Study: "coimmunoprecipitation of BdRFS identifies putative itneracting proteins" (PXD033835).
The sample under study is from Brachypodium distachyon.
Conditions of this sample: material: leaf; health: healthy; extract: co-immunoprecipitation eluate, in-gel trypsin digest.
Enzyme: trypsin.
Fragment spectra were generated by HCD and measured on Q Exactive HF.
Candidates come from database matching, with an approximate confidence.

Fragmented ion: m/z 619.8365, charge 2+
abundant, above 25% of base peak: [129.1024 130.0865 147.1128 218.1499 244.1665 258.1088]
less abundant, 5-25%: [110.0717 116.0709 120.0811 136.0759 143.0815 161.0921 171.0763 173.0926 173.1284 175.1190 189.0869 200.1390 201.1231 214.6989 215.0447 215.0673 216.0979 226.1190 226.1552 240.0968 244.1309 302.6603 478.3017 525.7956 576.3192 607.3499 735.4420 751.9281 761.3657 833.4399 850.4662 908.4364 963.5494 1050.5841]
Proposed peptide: STSLDKEFIAK (high, 99%)
Formula: C55H91N13O19; Precursor mass error: +2.4 ppm; Explained intensity: 70%; Backbone bonds with an ion: 10 of 10; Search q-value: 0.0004; Protein match: Puromycin-sensitive aminopeptidase (LOC100838708, A0A0Q3F8V4); Organism: Brachypodium distachyon
Peak identities: 120.08 = imm(F) | 129.10 = y1-H2O | 130.09 = y1-NH3 | 147.11 = y1 | 161.09 = a2 | 171.08 = b2-H2O | 189.09 = b2 | 200.14 = y2-H2O | 201.12 = y2-NH3 | 218.15 = y2 | 244.13 = internal DK | 258.11 = b3-H2O | 478.30 = y4 | 525.80 = y9 2+ | 576.32 = y10 2+ | 607.35 = y5 | 735.44 = y6 | 761.37 = b7 | 833.44 = y7-NH3 | 850.47 = y7 | 908.44 = b8 | 963.55 = y8 | 1050.58 = y9